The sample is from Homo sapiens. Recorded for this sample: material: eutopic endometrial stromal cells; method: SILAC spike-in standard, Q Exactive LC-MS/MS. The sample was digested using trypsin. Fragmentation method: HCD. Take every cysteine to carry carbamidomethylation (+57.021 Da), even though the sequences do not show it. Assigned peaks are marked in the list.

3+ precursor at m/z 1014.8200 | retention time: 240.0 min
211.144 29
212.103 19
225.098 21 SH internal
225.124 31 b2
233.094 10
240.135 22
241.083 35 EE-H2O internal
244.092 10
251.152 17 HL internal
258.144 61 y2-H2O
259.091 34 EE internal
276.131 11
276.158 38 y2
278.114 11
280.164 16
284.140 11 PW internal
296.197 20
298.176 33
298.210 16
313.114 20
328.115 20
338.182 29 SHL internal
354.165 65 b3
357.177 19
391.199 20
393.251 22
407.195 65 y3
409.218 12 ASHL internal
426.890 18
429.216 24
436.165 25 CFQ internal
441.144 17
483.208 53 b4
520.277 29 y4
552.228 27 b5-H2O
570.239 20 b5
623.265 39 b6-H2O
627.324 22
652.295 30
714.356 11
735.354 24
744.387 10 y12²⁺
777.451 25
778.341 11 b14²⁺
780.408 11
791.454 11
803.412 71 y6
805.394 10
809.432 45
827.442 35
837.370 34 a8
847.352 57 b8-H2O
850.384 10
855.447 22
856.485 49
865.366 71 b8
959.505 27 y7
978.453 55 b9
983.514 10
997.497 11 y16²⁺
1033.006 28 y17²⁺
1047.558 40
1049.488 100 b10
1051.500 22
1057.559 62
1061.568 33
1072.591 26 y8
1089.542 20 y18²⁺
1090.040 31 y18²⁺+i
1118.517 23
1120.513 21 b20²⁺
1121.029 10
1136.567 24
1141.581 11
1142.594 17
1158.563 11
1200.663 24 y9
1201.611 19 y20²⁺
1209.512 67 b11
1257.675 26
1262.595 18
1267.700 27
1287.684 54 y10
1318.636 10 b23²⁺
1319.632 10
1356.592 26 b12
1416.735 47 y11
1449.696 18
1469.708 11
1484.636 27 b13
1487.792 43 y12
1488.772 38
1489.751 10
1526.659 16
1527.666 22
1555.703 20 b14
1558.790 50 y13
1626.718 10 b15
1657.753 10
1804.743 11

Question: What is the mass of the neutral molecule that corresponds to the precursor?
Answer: 3041.438 Da, found by subtracting 1.00728 from the m/z and multiplying the difference by 3.

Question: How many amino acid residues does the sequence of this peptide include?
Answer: Peptide length = 26 residues.

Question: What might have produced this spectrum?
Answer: (-17.03)-QLEESASHLACFQAAESQLRPWLMEK (confident, 99%)

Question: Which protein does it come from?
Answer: Microtubule-actin cross-linking factor 1, isoforms 1/2/3/4/5 (MACF1, Q9UPN3), residues 4571 to 4596.